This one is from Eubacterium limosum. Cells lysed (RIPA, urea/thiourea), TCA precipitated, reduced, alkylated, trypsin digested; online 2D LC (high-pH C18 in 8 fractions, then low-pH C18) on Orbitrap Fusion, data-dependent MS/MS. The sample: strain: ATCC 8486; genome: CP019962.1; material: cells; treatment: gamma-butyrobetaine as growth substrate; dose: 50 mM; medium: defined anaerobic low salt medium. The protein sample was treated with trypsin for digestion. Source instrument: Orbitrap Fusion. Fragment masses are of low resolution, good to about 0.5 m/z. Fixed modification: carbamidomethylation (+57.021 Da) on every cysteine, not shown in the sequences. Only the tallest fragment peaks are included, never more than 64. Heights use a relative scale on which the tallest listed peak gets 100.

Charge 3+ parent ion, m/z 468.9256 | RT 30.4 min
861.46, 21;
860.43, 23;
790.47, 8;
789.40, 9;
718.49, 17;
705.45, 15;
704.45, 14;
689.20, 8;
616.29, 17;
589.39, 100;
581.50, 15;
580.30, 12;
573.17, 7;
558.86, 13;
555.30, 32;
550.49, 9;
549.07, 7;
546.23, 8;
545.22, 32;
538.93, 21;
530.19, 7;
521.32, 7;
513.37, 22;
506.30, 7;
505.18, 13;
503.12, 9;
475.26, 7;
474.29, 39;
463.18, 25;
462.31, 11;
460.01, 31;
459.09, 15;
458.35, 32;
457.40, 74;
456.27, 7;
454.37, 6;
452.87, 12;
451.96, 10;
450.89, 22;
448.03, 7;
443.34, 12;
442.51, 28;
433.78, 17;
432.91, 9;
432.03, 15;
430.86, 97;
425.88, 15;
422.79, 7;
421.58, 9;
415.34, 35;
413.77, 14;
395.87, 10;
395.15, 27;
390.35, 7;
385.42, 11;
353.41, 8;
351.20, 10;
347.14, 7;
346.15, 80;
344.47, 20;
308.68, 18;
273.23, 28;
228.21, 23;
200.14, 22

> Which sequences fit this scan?
NLTLIYAAAQGNR
Reliability: 0.99
Also possible: none found

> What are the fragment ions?
a2	200.14
b2	228.21
y5++	273.23
y6++	308.68
y7++	344.47
y3	346.15
b7++	395.15
y8++	425.88
b8++	430.86
y4-H2O	456.27
b9-H2O++	457.40
precursor-H2O+++	463.18
y4	474.29
y4 M+1	475.26
b10-H2O++	521.32
y10++	538.93
y5	545.22
y5 M+1	546.23
b5	555.30
b11++	558.86
y11++	589.39
y6	616.29
b6	718.49
b7	789.40
b8	860.43